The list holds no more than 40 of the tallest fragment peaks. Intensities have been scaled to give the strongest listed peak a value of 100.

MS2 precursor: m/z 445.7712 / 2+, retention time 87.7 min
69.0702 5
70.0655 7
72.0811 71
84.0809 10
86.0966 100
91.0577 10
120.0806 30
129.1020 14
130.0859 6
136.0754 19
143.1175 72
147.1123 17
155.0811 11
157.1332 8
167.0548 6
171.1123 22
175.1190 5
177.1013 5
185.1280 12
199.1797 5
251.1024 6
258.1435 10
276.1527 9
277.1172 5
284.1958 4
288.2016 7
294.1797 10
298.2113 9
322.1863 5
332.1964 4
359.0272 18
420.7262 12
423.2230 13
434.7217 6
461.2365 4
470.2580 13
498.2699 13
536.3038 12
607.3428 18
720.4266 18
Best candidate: AVLALFEK (prob. 99%)
Formula: C43H71N9O11
Monoisotopic mass: 889.5273 Da
Precursor error: +0.6 ppm
Share of listed intensity explained: 74%
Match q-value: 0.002
From protein: GDAP1 (MEDL_21237, A0A8S3RJJ6)
Species: Mytilus edulis
Assignments:
immonium L/I	86.0966
a2	143.1175
immonium V	72.0811
immonium F	120.0806
b2	171.1123
y6	720.4266
y5	607.3428
y1	147.1123
y1-H2O	129.1020
y3	423.2230
y4	536.3038
LA internal	185.1280
y2-H2O	258.1435
immonium K-NH3	84.0809
LAL internal	298.2113
y2	276.1527
LA-CO internal	157.1332
y1-NH3	130.0859
FE internal	277.1172
ALF internal	332.1964
ALFE internal	461.2365
b3	284.1958

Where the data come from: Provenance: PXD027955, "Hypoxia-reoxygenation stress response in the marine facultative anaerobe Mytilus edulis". The sample was taken from Mytilus edulis. Experimental condition: material: digestive gland mitochondria; extract: phosphoprotein enrichment; treatment: normoxic control. Proteolysis was carried out with trypsin. Measured on Q Exactive.